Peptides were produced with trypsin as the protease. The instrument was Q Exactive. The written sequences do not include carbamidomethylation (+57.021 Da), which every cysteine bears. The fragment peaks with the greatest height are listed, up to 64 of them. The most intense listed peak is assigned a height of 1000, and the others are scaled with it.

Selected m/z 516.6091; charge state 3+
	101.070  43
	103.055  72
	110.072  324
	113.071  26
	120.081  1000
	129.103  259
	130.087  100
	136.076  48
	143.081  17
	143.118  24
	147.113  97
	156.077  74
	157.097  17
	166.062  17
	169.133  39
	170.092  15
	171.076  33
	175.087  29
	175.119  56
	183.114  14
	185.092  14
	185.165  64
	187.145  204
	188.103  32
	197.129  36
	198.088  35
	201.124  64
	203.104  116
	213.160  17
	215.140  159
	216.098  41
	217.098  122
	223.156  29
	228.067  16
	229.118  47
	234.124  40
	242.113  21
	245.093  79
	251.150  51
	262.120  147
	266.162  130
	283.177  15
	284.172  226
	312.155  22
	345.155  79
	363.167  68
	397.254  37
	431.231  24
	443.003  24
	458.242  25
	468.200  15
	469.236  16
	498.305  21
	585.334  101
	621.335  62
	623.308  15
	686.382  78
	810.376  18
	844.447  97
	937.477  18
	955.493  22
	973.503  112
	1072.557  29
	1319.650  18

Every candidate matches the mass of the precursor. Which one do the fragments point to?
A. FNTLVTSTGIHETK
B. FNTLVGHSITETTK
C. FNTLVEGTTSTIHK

C. Per candidate, the matched b and y ions number 5 for A, 5 for B and 11 for C.

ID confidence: 99%
Fragment ions: 147.11 is y1 | 284.17 is y2 | 397.25 is y3 | 498.31 is y4 | 585.33 is y5 | 686.38 is y6 | 844.45 is y8 | 973.50 is y9 | 1072.56 is y10 | 262.12 is b2 | 363.17 is b3 | 129.10 is y1-H2O | 130.09 is y1-NH3 | 266.16 is y2-H2O | 955.49 is y9-H2O | 245.09 is b2-NH3 | 345.16 is b3-H2O | 458.24 is b4-H2O | 234.12 is a2 | 185.09 is internal TT-H2O | 185.17 is internal LV-CO | 187.15 is internal TL-CO | 188.10 is internal NT-CO | 197.13 is internal TL-H2O | 198.09 is internal NT-H2O | 201.12 is internal VE-CO | 203.10 is internal TT | 213.16 is internal LV | 215.14 is internal TL | 216.10 is internal NT | 223.16 is internal IH-CO | 229.12 is internal VE | 251.15 is internal IH | 110.07 is imm H | 120.08 is imm F